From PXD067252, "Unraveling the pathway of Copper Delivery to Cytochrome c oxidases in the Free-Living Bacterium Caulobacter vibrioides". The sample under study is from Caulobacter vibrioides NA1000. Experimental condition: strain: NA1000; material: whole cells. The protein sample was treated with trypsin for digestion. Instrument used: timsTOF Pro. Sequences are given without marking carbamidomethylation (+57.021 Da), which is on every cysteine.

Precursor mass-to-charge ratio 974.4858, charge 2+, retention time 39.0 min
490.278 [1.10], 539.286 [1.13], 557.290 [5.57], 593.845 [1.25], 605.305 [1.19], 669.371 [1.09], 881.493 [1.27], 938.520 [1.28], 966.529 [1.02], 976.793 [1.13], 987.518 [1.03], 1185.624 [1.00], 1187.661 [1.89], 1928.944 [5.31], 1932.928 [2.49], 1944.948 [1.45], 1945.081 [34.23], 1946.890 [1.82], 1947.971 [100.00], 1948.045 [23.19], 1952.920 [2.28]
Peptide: KN[Deamidated]DVVVTDQELTDAIMR
Assignment confidence: 45%
Identified fragments:
490.278 [1.10] "y4", 539.286 [1.13] "b5-H2O", 557.290 [5.57] "b5", 593.845 [1.25] "n/a", 605.305 [1.19] "y5", 669.371 [1.09] "n/a", 881.493 [1.27] "n/a", 938.520 [1.28] "n/a", 966.529 [1.02] "n/a", 976.793 [1.13] "n/a", 987.518 [1.03] "n/a", 1185.624 [1.00] "n/a", 1187.661 [1.89] "n/a", 1928.944 [5.31] "n/a", 1932.928 [2.49] "n/a", 1944.948 [1.45] "n/a", 1945.081 [34.23] "n/a", 1946.890 [1.82] "n/a", 1947.971 [100.00] "p", 1948.045 [23.19] "n/a", 1952.920 [2.28] "n/a"